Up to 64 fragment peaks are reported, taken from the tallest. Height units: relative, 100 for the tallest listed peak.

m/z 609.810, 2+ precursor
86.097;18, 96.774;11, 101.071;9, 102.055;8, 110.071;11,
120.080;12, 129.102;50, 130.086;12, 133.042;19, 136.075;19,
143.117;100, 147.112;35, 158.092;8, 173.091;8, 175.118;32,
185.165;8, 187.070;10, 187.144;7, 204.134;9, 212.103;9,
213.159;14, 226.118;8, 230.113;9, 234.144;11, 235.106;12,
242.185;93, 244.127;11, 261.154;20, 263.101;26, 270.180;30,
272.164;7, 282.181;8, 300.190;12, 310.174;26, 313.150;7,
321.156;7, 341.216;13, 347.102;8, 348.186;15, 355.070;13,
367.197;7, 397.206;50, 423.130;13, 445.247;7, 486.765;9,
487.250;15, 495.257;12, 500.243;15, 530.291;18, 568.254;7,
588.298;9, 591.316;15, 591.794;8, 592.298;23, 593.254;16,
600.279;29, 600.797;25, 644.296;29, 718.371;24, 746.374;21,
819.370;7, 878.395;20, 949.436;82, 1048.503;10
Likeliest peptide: [Carbamidomethyl]-IVAC[Carbamidomethyl]STPTNAK (prob. 80%) / something unlisted (prob. 20%)
Fragment annotation:
147.11: y1
530.29: y5
718.37: y7
878.40: y8
949.44: y9
1048.50: y10
270.18: b2
341.22: b3
129.10: y1-H2O
130.09: y1-NH3
143.12: a1
242.19: a2
600.80: p-H2O++
313.15: internal PTN
86.10: imm. L/I
133.04: imm. C(cam)

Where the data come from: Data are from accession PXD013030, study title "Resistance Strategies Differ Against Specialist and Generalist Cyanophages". Conditions of this sample: organism: Synechococcus; treatment: cyanophage infection. Proteins were subjected to digestion with trypsin. Peptides were fragmented with HCD and the spectra were recorded on Q Exactive.